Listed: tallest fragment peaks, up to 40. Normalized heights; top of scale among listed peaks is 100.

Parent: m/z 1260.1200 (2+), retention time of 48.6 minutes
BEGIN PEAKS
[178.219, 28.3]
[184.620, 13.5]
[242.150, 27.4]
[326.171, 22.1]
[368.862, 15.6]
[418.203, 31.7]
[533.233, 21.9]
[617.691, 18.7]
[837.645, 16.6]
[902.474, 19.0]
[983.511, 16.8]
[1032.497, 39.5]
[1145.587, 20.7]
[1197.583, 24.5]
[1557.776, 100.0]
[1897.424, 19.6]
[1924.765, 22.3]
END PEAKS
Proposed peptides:
- IQFTPDLM[Oxidation]PSDILGSEILDENR (0.90)
Mods: oxidation on M8
Calculated mass: 2518.2261 Da
Precursor mass error: -0.3 ppm
Matched intensity: 63%
Cleavages seen: 6 of 21
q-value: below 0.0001
Protein match: ATPase associated with various cellular activities, AAA_3 (Fjoh_1950, A5FII6)
Species: Flavobacterium johnsoniae
Neutral mass: 2518.225 Da
Residues the ladder does not order: I1-Q2, F3-M8, P9-I12, G14-L18, E20-R22
Assignments: 242.150 (b2); 326.171 (PDL internal); 418.203 (y3); 533.233 (y4); 1032.497 (y9); 1145.587 (y10); 1197.583 (b11-CH4SO); 1557.776 (y14)

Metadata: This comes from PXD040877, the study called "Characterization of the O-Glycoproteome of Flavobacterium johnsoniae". Derived from Flavobacterium johnsoniae UW101. The sample: strain: UW101; extract: SDS-PAGE gel bands, trypsin digest. Proteins were subjected to digestion with trypsin. MS/MS acquired on Orbitrap Fusion Lumos.